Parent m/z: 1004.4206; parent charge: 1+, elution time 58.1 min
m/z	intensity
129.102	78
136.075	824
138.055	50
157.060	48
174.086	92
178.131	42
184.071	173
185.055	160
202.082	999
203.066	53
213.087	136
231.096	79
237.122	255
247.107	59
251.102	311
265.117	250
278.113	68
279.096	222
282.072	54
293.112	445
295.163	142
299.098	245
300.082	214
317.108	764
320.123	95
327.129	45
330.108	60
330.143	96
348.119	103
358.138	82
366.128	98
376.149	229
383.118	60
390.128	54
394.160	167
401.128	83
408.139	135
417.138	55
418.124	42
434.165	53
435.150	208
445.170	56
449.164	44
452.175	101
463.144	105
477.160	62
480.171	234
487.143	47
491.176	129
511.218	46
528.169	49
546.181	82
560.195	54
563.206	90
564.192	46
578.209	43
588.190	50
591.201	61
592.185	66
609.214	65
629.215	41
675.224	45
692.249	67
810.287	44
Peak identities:
136.075  immonium Y
174.086  a(2)
202.082  b(2)
295.163  y(2)
317.108  b(3)
348.119  int. SDY-H2O
366.128  int. SDY
376.149  int. YET-H2O
390.128  int. DYE-H2O
394.160  int. YET
408.139  int. DYE
452.175  a(4)
463.144  b(4)-NH3
480.171  b(4)
591.201  b(5)-H2O
592.185  b(5)-NH3
609.214  b(5)
692.249  b(6)-H2O
Interpretation: NSDYETYL (95%)
Modified residues: none | Elemental formula: C44H61N9O18 | Explained intensity: 48% | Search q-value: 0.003 | Source protein: Serine/threonine-protein phosphatase 2A 55 kDa regulatory subunit B alpha isoform (PPP2R2A, P63151) | Taxon: Homo sapiens | Observed mass: 1003.413 Da | Residues the ladder does not order: N1-S2, Y7-L8

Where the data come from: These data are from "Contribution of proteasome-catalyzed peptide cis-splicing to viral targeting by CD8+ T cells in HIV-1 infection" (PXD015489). Taxon: Homo sapiens. The sample: strain: C8166; material: T cell line cells; treatment: uninfected; extract: HLA class I-bound peptides (W6/32 immunoprecipitation). No protease digestion was performed before the peptides were measured. Instrument = Orbitrap Fusion Lumos.